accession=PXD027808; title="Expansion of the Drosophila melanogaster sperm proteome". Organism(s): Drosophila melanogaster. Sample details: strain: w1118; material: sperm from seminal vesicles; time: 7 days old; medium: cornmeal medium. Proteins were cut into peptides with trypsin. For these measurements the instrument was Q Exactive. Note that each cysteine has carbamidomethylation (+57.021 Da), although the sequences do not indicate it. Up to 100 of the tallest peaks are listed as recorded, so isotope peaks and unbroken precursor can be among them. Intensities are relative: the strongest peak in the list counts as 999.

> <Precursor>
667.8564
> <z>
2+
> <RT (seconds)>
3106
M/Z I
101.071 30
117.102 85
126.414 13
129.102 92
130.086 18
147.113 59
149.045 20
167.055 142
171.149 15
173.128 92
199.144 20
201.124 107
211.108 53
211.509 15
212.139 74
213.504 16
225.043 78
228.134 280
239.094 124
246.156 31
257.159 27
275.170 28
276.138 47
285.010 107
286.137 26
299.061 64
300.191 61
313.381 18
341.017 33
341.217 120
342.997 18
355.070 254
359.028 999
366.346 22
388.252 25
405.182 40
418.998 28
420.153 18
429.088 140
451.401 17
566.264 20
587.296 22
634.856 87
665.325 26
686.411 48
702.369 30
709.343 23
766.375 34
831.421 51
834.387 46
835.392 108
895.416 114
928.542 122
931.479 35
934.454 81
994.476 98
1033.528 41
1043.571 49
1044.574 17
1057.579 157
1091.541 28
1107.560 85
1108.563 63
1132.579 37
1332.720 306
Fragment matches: 101.071 -> Imm-Q; 129.102 -> y1-H2O; 130.086 -> y1-NH3; 147.113 -> y1; 211.108 -> b2-NH3; 228.134 -> b2; 276.138 -> y2-H2O; 341.217 -> b3; 566.264 -> y5; 665.325 -> y6; 766.375 -> y7; 831.421 -> y8-CH4SO; 895.416 -> y8; 994.476 -> y9; 1043.571 -> y10-CH4SO; 1044.574 -> y10-CH4SO+i; 1107.560 -> y10; 1108.563 -> y10+i
Suggested sequence: VQLVETVTGNM[Oxidation]K
Match probability: 0.90
Close rivals: nothing close
Modifications: oxidation on M11; Monoisotopic mass: 1333.6912 Da; Error: +5.3 ppm; Bond coverage: 7 of 11; Taxon: Drosophila melanogaster; Observed mass: 1333.698 Da